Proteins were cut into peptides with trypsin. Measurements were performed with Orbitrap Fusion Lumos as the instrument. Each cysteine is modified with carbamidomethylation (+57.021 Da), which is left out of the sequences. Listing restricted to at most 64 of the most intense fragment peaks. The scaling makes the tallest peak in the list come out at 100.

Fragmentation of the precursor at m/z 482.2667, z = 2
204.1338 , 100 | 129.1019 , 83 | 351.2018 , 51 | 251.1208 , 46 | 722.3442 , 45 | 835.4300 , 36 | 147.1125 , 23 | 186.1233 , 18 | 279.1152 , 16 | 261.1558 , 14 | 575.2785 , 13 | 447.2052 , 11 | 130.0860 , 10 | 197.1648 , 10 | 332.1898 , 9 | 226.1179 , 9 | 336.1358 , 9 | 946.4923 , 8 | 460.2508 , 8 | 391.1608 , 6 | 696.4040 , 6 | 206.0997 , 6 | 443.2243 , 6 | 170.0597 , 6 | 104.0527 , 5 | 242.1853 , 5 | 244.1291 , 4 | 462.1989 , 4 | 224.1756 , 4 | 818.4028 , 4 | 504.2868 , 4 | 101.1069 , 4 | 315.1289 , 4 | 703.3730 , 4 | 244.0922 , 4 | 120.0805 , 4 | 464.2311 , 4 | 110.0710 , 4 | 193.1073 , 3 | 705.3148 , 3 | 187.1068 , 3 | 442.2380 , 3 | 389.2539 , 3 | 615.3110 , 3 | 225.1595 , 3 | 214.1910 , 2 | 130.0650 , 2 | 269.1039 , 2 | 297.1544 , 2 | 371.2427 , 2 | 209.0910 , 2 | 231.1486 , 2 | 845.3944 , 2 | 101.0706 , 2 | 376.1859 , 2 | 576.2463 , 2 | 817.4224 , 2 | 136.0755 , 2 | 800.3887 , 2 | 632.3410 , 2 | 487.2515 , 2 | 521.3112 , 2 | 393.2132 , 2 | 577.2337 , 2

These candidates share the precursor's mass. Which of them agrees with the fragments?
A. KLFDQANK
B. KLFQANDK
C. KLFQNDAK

Candidate A. In terms of matched b and y ions, the counts are 13 for A, 8 for B and 7 for C.

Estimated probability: 0.99
Peak annotations: y1 147.1125; y2 261.1558; y3 332.1898; y4 460.2508; y5 575.2785; y6 722.3442; y7 835.4300; b2 242.1853; b3 389.2539; b4 504.2868; b5 632.3410; b6 703.3730; b7 817.4224; y1-18 129.1019; y1-17 130.0860; y2-17 244.1291; y4-18 442.2380; y4-17 443.2243; y6-17 705.3148; y7-17 818.4028; b2-18 224.1756; b2-17 225.1595; b3-18 371.2427; b4-17 487.2515; b5-17 615.3110; b7-17 800.3887; a1 101.1069; a2 214.1910; int. DQA 315.1289; int. LFD 376.1859; int. FDQ 391.1608; int. FDQA 462.1989; Imm-Q 101.0706; Imm-F 120.0805